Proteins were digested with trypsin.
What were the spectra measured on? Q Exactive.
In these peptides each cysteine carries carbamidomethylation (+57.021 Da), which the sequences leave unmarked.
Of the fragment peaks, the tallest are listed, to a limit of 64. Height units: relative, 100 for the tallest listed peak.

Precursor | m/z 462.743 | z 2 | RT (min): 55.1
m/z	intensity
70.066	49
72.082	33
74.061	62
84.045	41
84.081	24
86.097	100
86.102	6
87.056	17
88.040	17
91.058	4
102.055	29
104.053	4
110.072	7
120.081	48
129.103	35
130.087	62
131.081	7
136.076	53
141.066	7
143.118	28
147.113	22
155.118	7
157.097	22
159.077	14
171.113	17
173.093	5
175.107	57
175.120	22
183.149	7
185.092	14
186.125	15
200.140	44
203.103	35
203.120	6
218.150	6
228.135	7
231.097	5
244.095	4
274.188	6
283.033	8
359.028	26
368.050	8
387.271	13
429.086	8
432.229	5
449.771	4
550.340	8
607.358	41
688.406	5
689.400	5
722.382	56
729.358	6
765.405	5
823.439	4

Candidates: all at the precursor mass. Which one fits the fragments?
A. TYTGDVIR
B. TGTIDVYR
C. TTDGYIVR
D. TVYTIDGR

C, that is, TTDGYIVR. Counting the matched b and y ions gives 3 for A, 3 for B, 8 for C and 2 for D.

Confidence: high, 99%
Marked peaks:
* 175.120 = y1
* 274.188 = y2
* 387.271 = y3
* 550.340 = y4
* 607.358 = y5
* 722.382 = y6
* 823.439 = y7
* 203.103 = b2
* 185.092 = b2-H2O
* 74.061 = a1
* 175.107 = a2
* 72.082 = Imm-V
* 86.097 = Imm-L/I
* 88.040 = Imm-D
* 136.076 = Imm-Y